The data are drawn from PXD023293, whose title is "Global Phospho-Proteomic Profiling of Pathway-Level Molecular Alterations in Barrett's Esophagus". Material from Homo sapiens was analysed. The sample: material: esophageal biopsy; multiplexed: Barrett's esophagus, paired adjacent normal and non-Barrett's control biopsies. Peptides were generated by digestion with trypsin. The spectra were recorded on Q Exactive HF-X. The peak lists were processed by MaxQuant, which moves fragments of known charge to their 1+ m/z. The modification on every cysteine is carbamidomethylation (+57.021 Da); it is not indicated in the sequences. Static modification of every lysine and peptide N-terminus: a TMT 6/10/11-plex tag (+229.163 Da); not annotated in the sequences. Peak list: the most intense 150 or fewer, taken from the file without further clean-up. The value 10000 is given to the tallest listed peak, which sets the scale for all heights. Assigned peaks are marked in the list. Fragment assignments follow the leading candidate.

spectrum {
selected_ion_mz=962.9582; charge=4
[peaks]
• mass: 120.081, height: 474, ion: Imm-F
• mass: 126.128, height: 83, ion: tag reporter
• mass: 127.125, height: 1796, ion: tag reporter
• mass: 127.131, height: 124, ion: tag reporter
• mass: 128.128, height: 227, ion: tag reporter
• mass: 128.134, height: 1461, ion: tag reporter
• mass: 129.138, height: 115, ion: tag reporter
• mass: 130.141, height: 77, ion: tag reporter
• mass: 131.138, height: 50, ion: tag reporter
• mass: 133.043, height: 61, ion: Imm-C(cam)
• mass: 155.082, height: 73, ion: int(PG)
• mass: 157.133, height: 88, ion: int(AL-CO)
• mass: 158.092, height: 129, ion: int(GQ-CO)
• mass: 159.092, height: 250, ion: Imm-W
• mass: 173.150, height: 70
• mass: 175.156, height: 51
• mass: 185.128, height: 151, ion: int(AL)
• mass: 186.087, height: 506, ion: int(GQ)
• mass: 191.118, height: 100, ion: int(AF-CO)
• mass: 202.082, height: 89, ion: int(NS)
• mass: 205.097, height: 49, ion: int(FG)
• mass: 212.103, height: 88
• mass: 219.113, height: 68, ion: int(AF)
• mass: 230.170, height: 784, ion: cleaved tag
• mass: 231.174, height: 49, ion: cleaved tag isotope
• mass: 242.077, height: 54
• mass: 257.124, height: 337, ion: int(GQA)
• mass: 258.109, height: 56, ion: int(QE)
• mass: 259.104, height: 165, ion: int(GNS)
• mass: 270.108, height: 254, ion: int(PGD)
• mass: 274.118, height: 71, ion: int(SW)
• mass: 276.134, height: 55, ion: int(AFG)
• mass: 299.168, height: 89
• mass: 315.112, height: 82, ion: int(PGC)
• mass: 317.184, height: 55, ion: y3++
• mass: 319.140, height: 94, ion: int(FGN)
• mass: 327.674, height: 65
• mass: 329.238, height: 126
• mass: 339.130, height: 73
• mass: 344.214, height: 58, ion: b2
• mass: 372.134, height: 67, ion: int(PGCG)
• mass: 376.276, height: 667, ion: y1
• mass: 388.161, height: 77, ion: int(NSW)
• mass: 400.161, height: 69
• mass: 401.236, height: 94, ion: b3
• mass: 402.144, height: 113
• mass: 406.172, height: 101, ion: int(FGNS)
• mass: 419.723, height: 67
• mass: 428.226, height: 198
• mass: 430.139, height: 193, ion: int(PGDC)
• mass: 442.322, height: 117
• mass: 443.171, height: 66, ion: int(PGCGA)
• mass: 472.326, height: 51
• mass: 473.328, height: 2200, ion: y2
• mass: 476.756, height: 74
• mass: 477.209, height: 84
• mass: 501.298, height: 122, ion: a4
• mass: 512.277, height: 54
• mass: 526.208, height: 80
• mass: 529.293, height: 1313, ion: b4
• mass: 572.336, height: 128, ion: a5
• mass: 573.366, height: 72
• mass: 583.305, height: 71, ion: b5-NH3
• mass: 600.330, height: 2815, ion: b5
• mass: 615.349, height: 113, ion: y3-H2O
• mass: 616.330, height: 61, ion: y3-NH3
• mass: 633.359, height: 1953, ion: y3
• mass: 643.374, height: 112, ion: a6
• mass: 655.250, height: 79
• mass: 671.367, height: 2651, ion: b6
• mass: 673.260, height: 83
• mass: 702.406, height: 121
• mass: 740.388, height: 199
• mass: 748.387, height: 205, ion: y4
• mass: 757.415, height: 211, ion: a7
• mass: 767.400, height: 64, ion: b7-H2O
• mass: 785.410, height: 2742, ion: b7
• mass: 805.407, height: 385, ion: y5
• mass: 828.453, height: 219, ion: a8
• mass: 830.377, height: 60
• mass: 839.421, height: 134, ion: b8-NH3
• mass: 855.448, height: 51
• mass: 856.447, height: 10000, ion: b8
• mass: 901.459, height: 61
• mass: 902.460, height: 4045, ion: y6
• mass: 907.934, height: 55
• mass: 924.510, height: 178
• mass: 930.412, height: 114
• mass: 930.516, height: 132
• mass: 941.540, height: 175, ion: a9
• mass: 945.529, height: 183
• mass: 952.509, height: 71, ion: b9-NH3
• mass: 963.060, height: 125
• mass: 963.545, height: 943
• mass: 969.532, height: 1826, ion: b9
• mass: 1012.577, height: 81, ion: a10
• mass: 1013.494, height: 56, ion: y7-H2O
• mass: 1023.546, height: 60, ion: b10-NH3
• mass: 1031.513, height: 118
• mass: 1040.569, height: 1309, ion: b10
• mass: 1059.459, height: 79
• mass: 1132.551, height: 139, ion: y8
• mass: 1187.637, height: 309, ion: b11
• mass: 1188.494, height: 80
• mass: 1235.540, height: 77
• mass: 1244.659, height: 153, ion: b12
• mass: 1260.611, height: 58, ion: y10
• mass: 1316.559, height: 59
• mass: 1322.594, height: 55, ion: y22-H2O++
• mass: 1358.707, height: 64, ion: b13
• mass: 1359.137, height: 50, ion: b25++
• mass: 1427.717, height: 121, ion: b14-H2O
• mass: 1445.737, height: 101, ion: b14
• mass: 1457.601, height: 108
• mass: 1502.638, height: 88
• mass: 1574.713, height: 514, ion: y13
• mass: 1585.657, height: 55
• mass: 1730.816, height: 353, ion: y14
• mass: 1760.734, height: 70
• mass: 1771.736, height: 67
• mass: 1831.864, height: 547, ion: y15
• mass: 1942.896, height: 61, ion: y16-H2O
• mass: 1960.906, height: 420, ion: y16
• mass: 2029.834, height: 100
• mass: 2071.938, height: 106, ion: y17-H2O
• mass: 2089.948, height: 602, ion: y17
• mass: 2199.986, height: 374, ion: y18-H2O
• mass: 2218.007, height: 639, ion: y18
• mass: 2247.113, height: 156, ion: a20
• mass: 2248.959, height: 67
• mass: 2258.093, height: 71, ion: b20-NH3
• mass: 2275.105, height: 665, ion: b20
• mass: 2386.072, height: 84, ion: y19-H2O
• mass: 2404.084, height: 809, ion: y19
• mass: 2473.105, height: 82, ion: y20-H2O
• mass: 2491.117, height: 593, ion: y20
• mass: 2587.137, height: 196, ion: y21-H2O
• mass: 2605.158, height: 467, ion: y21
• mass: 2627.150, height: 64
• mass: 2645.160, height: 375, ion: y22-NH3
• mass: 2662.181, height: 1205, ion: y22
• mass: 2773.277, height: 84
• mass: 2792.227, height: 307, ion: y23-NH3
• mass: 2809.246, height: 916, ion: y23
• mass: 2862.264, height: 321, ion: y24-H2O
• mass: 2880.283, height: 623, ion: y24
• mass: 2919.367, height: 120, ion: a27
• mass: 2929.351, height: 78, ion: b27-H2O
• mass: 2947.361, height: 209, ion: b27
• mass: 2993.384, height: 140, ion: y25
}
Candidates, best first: {"GGGQAANALAFGNSWQEETRPGCGATEPGDCPK": "99%"}
Chemical formula: C156[13C]8H252N46[15N]2O55S2
Theoretical neutral mass: 3847.8048 Da
Neutral mass: 3847.804 Da